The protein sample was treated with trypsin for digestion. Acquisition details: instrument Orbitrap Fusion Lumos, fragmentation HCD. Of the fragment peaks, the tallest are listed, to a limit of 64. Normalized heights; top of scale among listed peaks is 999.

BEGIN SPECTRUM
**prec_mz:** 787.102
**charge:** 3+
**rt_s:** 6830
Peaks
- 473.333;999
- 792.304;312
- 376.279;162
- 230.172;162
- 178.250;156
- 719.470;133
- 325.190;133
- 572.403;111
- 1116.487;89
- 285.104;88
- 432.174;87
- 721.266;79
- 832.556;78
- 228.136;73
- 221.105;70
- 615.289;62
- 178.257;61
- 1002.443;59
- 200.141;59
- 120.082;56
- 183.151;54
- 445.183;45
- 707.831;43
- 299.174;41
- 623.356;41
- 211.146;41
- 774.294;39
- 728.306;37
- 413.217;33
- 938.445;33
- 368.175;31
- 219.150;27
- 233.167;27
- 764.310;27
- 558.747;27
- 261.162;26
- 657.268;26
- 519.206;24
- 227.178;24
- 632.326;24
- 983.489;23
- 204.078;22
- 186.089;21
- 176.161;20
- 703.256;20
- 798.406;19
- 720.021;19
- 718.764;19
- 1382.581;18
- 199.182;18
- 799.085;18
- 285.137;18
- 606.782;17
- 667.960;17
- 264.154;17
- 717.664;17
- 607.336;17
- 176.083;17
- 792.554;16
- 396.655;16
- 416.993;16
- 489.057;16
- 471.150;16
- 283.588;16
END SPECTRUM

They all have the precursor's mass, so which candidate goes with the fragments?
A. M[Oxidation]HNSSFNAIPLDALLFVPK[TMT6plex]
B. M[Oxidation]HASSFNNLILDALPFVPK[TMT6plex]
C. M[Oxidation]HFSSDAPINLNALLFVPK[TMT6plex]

Answer: C
b and y ions that find a matching peak: 7 for A, 5 for B and 17 for C.

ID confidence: 0.85
Other candidates: MH[Oxidation]FSSDAPINLNALLFVPK[TMT6plex] 0.10
Peaks accounted for (top candidate):
376.279 y(1) +K[TMT6plex]
473.333 y(2) +P
572.403 y(3) +V
719.470 y(4) +F
832.556 y(5) +L
285.104 b(2) +M[Oxidation]H
432.174 b(3) +F
519.206 b(4) +S
721.266 b(6) +SD
792.304 b(7) +A
396.655 b(7)²⁺
445.183 b(8)²⁺ +P
1002.443 b(9) +I
1116.487 b(10) +N
558.747 b(10)²⁺
615.289 b(11)²⁺ +L
707.831 b(13)²⁺ +NA
221.105 b(2)-CH4SO
368.175 b(3)-CH4SO
657.268 b(6)-CH4SO
703.256 b(6)-H2O
728.306 b(7)-CH4SO
774.294 b(7)-H2O
938.445 b(9)-CH4SO
606.782 b(11)-NH3²⁺
764.310 a(7)
183.151 int. PI-CO
186.089 int. NA
199.182 int. LL-CO
200.141 int. IN-CO
211.146 int. PI
227.178 int. LL
228.136 int. IN
233.167 int. LF-CO
261.162 int. LF
285.137 int. HF
299.174 int. LNA
325.190 int. PIN
413.217 int. NLNA
623.356 int. PINLNA
120.082 imm. F
230.172 whole tag